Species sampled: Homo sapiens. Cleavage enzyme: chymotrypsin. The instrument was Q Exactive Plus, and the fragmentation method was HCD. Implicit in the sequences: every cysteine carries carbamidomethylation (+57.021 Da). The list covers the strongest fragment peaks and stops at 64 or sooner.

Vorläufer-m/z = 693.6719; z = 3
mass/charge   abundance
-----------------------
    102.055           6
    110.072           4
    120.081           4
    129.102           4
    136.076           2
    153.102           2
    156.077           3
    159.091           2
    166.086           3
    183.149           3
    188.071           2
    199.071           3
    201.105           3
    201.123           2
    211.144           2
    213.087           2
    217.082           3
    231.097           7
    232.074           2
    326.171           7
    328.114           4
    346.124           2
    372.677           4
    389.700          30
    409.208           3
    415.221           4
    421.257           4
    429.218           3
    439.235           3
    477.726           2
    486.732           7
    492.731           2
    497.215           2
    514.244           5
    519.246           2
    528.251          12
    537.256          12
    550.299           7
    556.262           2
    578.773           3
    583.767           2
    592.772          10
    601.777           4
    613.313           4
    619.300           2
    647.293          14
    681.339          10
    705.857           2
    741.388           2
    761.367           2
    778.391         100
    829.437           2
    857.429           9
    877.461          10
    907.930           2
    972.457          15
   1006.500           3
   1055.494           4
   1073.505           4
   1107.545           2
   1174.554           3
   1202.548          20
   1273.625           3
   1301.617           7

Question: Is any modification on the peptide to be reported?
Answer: Modifications to report: none.

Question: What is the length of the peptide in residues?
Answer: Residues: 18.

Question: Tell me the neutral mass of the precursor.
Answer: Applying (m/z − 1.00728) × 3 yields 2077.994 Da.

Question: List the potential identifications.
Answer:
- ACTRGTPLDTEVPMERVF, 99%

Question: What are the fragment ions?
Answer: 778.391 -> y6; 389.700 -> y6(2+); 1202.548 -> b11; 972.457 -> b9; 647.293 -> b6; 528.251 -> b10-18(2+); 537.256 -> b10(2+); 681.339 -> y5; 592.772 -> b11-18(2+); 877.461 -> y7; 857.429 -> b8; 326.171 -> internal PLD; 486.732 -> b9(2+); 231.097 -> internal TE; 1301.617 -> b12; 550.299 -> y4; 102.055 -> immonium E; 514.244 -> internal PMER; 601.777 -> b11(2+); 120.081 -> immonium F; 1073.505 -> b10; 613.313 -> internal PMERV; 1055.494 -> b10-18; 421.257 -> y3; 328.114 -> internal DTE-18; 372.677 -> b7(2+); 183.149 -> internal PL-28; 1006.500 -> y8; 217.082 -> internal DT; 429.218 -> b8(2+); 1273.625 -> a12; 439.235 -> y7(2+); 1174.554 -> a11; 199.071 -> internal DT-18; 166.086 -> y1; 556.262 -> internal PLDTE; 829.437 -> a8; 213.087 -> internal TE-18; 232.074 -> b2; 761.367 -> y6-17; 346.124 -> internal DTE; 211.144 -> internal PL; 619.300 -> a6; 477.726 -> b9-18(2+); 1107.545 -> y9; 907.930 -> b16(2+)

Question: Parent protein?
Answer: Pyruvate carboxylase, mitochondrial (PC, P11498), residues 815 to 832.

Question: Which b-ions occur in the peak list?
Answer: b2, b6, b7, b8, b9, b10, b11, b12 and b16.